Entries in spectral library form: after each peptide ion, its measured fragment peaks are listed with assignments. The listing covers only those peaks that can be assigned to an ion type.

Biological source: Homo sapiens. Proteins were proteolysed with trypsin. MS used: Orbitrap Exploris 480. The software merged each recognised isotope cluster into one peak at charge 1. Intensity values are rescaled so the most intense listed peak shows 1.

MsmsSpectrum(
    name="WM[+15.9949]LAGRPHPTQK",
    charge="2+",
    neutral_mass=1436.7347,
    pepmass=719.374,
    Mz=[129.102,147.113,159.092,257.161,258.145,270.124,275.172,334.123,376.219,383.208,447.207,455.262,473.272,667.369,707.384,731.366,901.479,920.509,965.478,991.544,1087.601,1104.628,1187.662,1227.639,1251.667,1437.743],
    I=[0.12,0.06,0.37,0.09,0.11,0.12,0.08,0.22,0.06,0.05,0.05,0.08,0.33,0.06,0.06,0.06,0.47,0.18,0.26,0.29,0.08,0.56,0.14,0.08,0.13,1.00],
    ann=["y1-H2O","y1","W immonium","y2-H2O","y2-NH3","b2-CH4SO","y2","b2","y3","b3-CH4SO","b3","y4-H2O","y4","b6-CH4SO","y6","b6","b8-CH4SO","y8","b8","y9","y10-NH3","y10","y11-CH4SO","b11-CH4SO","y11","precursor"]
)
How sure: 99%